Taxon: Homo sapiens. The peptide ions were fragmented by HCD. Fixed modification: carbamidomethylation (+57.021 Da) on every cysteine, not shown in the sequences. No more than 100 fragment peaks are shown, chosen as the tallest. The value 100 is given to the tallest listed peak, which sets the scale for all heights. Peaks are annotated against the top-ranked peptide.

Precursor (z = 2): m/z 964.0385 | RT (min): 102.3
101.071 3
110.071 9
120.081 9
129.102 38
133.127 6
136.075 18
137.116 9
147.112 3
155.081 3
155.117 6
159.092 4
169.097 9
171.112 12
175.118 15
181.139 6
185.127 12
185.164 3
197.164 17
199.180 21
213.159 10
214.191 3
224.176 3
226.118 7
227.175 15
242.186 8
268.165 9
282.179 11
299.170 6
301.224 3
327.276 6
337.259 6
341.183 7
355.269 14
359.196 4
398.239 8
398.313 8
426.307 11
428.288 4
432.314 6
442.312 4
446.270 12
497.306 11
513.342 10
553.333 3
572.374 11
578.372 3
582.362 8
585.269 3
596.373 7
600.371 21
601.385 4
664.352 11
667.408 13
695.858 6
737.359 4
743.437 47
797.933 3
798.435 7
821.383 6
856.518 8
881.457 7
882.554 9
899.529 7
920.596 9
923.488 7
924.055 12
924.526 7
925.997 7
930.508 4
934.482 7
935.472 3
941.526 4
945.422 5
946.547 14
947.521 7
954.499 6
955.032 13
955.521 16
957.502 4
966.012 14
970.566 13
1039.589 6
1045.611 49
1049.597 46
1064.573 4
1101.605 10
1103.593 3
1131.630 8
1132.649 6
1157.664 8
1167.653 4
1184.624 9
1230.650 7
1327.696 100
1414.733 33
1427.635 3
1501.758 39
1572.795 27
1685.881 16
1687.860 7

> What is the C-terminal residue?
Arginine, R.

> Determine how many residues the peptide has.
18 residues in total.

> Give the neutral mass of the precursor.
It comes to 1926.062 Da, via (m/z − 1.00728) × 2.

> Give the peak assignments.
175.12 is y1 | 446.27 is y4 | 743.44 is y7 | 856.52 is y8 | 970.57 is y9 | 1101.61 is y10 | 1230.65 is y11 | 1327.70 is y12 | 664.35 is y12 2+ | 1414.73 is y13 | 1501.76 is y14 | 1572.80 is y15 | 1685.88 is y16 | 242.19 is b2 | 355.27 is b3 | 426.31 is b4 | 513.34 is b5 | 600.37 is b6 | 957.50 is b9 | 1184.62 is b11 | 224.18 is b2-H2O | 337.26 is b3-H2O | 582.36 is b6-H2O | 214.19 is a2 | 327.28 is a3 | 398.31 is a4 | 572.37 is a6 | 955.03 is parent-H2O 2+ | 955.52 is parent-NH3 2+ | 185.13 is internal IA | 199.18 is internal II-CO | 227.18 is internal II | 585.27 is internal PEMNL

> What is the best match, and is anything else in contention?
KIIASSPEMNLPTVSALR (99%)

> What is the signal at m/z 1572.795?
The ion y15 accounts for m/z 1572.795: the last 15 residues (ASSPEMNLPTVSALR), charge 1+.

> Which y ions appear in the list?
y1, y4, y7, y8, y9, y10, y11, y12, y13, y14, y15 and y16.

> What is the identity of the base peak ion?
The ion y12 gives the peak at m/z 1327.696; it corresponds to the last 12 residues (PEMNLPTVSALR), charge 1+.